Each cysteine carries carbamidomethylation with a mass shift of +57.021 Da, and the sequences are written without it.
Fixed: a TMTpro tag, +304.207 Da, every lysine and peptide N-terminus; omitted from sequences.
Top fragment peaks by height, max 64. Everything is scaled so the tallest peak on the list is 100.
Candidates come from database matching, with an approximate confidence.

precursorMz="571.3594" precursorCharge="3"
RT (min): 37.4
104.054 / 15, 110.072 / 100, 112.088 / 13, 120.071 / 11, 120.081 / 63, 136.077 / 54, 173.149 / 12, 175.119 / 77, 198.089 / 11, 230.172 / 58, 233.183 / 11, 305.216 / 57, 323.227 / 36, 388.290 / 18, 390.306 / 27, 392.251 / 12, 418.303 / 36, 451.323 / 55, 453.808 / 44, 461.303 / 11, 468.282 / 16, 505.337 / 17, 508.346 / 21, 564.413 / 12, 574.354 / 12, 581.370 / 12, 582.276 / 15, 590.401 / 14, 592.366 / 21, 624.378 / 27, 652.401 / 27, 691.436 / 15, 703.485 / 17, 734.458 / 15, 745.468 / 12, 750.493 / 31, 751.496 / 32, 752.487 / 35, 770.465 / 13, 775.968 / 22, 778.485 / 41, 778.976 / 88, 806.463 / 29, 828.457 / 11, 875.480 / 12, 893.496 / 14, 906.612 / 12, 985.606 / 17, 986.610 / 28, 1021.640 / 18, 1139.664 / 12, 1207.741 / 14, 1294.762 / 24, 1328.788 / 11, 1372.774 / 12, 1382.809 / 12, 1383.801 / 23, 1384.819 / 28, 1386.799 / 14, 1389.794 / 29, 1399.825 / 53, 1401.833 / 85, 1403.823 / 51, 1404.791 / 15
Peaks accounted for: 175.12 y1 +R | 906.61 y5 | 453.81 y5^2 | 1021.64 y6 +D | 1207.74 y8 +SV | 1294.76 y9 +S | 418.30 b1 +L | 505.34 b2 +S | 592.37 b3 +S | 691.44 b4 +V | 806.46 b5 +D | 893.50 b6 +S | 590.40 y2-NH3 | 703.49 y3-NH3 | 574.35 b3-H2O | 875.48 b6-H2O | 390.31 a1 | 112.09 imm. R-NH3 | 305.22 tag ion
Top hit: LSSVDSVLKR
ID confidence: almost certain, 99%
Modifications: only the fixed ones
Elemental formula: C63[13C]14H136N16[15N]4O22
Error: +4.3 ppm
Matched intensity: 27%
Backbone bonds with an ion: 7 of 9
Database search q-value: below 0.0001
Protein match: Nck-associated protein 1 (Nckap1, P28660)
Position in protein: 897-906
Organism: Mus musculus
Neutral mass: 1711.056 Da
Order not shown by the fragments: V7-K9

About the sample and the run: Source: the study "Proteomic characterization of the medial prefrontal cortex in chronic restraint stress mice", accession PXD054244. Sample species: Mus musculus. Conditions of this sample: material: medial prefrontal cortex. Proteolysis: trypsin. Data acquired on Orbitrap Fusion Lumos.